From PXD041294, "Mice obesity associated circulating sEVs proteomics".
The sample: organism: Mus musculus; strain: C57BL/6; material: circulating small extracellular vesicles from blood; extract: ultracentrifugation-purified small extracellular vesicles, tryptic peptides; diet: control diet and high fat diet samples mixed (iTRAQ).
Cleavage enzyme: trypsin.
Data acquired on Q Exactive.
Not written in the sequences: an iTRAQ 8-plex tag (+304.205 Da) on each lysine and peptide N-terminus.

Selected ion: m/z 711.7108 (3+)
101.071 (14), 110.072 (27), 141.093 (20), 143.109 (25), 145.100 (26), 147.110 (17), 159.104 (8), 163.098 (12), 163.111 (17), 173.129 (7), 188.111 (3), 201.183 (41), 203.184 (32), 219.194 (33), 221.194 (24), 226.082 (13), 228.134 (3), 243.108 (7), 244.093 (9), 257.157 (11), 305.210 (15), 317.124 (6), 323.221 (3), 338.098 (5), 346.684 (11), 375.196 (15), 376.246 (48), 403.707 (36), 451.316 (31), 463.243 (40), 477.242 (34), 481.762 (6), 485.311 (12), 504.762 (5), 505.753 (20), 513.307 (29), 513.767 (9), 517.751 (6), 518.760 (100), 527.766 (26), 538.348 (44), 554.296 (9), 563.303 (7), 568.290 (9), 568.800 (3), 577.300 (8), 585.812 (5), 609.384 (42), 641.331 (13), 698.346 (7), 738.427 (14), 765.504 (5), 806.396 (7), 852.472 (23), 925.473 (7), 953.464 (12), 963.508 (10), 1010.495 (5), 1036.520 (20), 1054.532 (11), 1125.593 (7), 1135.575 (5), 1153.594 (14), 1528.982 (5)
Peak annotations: no ion series assigned
Sequences that fit: unknown
Precursor neutral mass: 2132.111 Da